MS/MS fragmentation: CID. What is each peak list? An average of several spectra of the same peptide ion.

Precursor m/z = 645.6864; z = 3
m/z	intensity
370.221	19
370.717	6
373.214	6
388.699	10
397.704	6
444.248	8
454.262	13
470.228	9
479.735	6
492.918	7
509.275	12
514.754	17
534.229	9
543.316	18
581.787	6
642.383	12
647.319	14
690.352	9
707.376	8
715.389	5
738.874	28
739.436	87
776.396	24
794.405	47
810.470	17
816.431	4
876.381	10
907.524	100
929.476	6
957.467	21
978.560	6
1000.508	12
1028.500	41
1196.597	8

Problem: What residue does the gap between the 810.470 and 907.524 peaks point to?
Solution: That is a gap of 97.054, so it matches proline (P) (residue mass 97.053).

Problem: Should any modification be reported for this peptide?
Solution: Modifications to report: none.

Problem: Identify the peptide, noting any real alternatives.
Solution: RPAPSPTSYAPAPVVAPTR
Confidence in the match: 99%

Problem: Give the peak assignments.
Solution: y7++ = 370.221, y7++ iso1 = 370.717, y3 = 373.214, b8-H2O++ = 388.699, b8++ = 397.704, y4 = 444.248, y9++ = 454.262, b9-H2O++ = 470.228, b5 = 509.275, b10++ = 514.754, y5 = 543.316, y6 = 642.383, b13++ = 647.319, b7-NH3 = 690.352, b7 = 707.376, y7 = 739.436, b8-H2O = 776.396, b8 = 794.405, y8 = 810.470, y9 = 907.524, a9 = 929.476, b9 = 957.467, y10 = 978.560, a10 = 1000.508, b10 = 1028.500, b12 = 1196.597

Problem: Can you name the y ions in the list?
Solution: y3, y4, y5, y6, y7, y8, y9 and y10.

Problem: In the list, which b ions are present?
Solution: b5, b7, b8, b9, b10, b12 and b13.

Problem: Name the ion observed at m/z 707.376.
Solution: Ion: b7. m/z: 707.376. Corresponds to the first 7 residues (RPAPSPT), charge 1+.